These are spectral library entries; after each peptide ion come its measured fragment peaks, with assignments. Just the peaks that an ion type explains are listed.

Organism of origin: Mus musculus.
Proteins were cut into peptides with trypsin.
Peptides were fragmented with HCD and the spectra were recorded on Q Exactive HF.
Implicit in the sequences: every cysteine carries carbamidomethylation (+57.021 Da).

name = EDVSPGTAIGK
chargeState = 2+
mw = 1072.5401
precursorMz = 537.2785
84.045:4777 (Imm-E-H2O)
84.081:5380 (Imm-K-NH3)
86.097:6957 (Imm-L/I)
88.040:1700 (Imm-D)
102.055:3803 (a1)
129.102:5815 (y1-H2O)
130.086:1841 (y1-NH3)
147.112:3398 (y1)
187.107:5224 (y2-NH3)
204.134:5156 (y2)
217.081:3340 (a2)
227.065:6865 (b2-H2O)
238.118:2103 (PGT-H2O internal)
242.113:2164 (SPG internal)
245.076:9999 (b2)
256.128:3244 (PGT internal)
317.218:4594 (y3)
322.191:4489 (y7²⁺)
327.166:8119 (PGTA internal)
388.254:2156 (y4)
413.168:1943 (b4-H2O)
440.251:3069 (PGTAI internal)
546.326:2981 (y6)
643.376:6606 (y7)
730.410:3186 (y8)
$$$$
Chance of being right: 99%

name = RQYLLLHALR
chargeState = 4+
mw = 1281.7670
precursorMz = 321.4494
110.071:7167 (Imm-H)
112.087:2210 (Imm-R-NH3)
136.076:9999 (Imm-Y)
157.108:2399 (y1-H2O)
158.092:735 (y1-NH3)
175.119:4211 (y1)
248.653:8101 (y4²⁺)
257.170:2096 (a2)
285.164:3789 (b2)
288.203:1028 (y2)
305.195:1475 (y5²⁺)
359.239:4092 (y3)
420.234:3454 (a3)
431.206:1061 (b3-NH3)
448.230:2141 (b3)
496.298:4659 (y4)
609.383:1596 (y5)
$$$$
Chance of being right: 99%